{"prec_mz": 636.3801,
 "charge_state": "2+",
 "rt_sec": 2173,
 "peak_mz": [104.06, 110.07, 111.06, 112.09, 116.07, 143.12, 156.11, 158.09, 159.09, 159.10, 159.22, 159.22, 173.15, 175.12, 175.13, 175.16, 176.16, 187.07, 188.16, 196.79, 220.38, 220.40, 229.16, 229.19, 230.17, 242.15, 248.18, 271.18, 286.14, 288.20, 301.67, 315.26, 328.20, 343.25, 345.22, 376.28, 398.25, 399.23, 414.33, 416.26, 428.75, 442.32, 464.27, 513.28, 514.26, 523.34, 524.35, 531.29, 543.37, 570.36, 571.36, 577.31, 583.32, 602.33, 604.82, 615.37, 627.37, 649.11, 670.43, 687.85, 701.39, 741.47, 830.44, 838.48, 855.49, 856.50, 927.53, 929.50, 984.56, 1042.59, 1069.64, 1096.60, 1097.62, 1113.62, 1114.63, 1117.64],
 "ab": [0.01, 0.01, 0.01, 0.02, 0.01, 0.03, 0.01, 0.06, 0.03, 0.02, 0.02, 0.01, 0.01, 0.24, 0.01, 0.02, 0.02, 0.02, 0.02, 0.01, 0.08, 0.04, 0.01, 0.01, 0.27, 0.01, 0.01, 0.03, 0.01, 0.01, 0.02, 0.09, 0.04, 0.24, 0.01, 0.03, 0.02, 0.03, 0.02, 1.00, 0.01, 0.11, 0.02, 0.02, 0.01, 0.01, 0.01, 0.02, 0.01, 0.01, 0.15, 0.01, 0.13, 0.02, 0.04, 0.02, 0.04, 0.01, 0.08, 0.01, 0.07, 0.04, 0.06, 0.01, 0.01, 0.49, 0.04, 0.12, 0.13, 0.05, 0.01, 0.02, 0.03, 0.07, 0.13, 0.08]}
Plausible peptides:
#1 [TMT6plex]-LVEVADAGIR [confident]
Modifications: a TMT 6/10/11-plex tag on the N-terminus
Chemical formula: C53[13C]4H99N14[15N]O17
Precursor mass error: +0.7 ppm
Cleavages seen: 9 of 9
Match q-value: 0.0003
Organism: Oceanidesulfovibrio marinus
Precursor neutral mass: 1270.746 Da
Residues whose order the peaks leave open: none
Fragment ions:
y4: 416.26
b6: 856.50
whole tag: 230.17
b1: 343.25
y1: 175.12
b3: 571.36
b8: 984.56
y9: 929.50
b2: 442.32
a1: 315.26
b4: 670.43
y7: 701.39
y1-NH3: 158.09
y8: 830.44
y3-NH3: 328.20
b7: 927.53
b5: 741.47
precursor-H2O^2+: 627.37
y4-NH3: 399.23
y2-NH3: 271.18
a2: 414.33
y6: 602.33
y6^2+: 301.67
y5: 531.29
immonium R-NH3: 112.09
internal AD: 187.07
y5-H2O: 513.28
y4-H2O: 398.25
internal AGI: 242.15
y3: 345.22
y5-NH3: 514.26
internal VAD: 286.14
a3: 543.37
y2: 288.20
b6-H2O: 838.48

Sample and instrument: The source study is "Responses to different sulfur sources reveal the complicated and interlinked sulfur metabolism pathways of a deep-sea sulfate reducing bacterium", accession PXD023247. Origin (species): Oceanidesulfovibrio marinus. Sample conditions: run type: fraction series; strain: CS1; material: cells. The proteins had been digested by trypsin. Fragmentation by HCD; spectra measured on Q Exactive Plus.